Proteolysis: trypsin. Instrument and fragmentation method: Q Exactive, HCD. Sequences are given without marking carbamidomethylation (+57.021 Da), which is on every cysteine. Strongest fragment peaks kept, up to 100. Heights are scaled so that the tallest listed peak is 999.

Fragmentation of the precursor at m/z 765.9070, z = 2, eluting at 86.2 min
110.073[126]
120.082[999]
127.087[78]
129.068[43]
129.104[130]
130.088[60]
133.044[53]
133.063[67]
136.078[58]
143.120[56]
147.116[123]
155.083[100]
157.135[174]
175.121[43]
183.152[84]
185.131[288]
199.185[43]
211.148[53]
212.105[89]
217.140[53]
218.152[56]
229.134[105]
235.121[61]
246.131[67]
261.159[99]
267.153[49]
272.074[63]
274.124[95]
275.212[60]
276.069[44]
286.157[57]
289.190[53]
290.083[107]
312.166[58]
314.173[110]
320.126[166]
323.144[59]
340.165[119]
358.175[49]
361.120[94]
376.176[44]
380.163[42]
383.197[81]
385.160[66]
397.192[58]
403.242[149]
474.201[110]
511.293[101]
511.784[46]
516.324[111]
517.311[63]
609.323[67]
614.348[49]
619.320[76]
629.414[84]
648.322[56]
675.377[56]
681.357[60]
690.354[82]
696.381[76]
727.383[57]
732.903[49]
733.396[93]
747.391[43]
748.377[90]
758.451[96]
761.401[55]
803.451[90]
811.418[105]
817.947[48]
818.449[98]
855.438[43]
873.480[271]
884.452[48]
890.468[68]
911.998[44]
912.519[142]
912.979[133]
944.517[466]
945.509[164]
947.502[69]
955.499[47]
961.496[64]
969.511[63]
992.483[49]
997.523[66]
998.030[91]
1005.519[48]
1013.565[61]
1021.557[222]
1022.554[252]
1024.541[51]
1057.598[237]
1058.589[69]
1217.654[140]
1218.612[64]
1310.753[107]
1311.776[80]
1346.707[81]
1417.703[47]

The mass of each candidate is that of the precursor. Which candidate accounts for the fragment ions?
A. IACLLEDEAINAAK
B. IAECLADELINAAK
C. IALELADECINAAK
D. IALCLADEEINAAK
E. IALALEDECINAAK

It's B: IAECLADELINAAK. Matched fragment ions of the b and y series: 6 for A, 13 for B, 7 for C, 6 for D and 7 for E.

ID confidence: 99%
Fragment assignments:
129.104	y1-H2O
130.088	y1-NH3
133.044	immonium C(cam)
147.116	y1
157.135	a2
185.131	b2
218.152	y2
289.190	y3
314.173	b3
361.120	internal-AEC
403.242	y4
474.201	b4
516.324	y5
609.323	y11++
629.414	y6
758.451	y7
873.480	y8
944.517	y9
1057.598	y10
1417.703	y13